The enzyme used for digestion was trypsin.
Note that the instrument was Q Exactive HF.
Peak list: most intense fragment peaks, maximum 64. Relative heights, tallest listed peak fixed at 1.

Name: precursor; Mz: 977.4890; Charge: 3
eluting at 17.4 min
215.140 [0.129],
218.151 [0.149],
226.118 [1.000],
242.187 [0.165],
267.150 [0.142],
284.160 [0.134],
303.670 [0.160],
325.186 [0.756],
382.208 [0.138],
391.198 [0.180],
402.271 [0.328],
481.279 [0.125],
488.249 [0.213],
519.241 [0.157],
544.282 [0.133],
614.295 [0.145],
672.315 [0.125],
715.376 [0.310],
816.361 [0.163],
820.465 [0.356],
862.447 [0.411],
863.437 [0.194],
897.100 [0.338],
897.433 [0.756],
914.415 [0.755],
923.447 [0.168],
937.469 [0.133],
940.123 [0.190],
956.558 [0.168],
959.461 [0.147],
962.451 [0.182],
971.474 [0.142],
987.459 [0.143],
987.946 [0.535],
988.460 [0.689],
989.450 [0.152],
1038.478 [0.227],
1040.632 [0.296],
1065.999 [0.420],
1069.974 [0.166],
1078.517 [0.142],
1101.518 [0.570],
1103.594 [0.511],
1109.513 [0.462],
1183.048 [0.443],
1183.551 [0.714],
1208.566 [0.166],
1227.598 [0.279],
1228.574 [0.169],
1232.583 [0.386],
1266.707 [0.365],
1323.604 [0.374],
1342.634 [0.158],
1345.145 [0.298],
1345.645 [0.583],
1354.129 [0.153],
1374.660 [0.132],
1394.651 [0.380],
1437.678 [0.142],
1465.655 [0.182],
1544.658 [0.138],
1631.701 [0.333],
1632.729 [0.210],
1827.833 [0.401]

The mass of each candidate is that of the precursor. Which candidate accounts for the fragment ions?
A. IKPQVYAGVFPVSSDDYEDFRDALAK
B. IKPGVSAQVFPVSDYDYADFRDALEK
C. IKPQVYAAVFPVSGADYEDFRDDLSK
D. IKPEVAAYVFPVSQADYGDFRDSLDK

A fits best.

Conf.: 99%
Peak assignments:
  218.151 y2
  402.271 y4
  820.465 y7
  1227.598 y10
  614.295 y10^2
  1342.634 y11
  1544.658 y13
  1631.701 y14
  816.361 y14^2
  1827.833 y16
  914.415 y16^2
  987.946 y17^2
  1065.999 y19^2
  1101.518 y20^2
  1183.048 y21^2
  1232.583 y22^2
  1345.145 y24^2
  897.100 y24^3
  242.187 b2
  956.558 b9
  971.474 p-H2O^3
  284.160 int. PVS
  325.186 int. PQV
  391.198 int. QVY
  488.249 int. PQVY
  897.433 y24^3 13C
  1183.551 y21^2 13C
  1345.645 y24^2 13C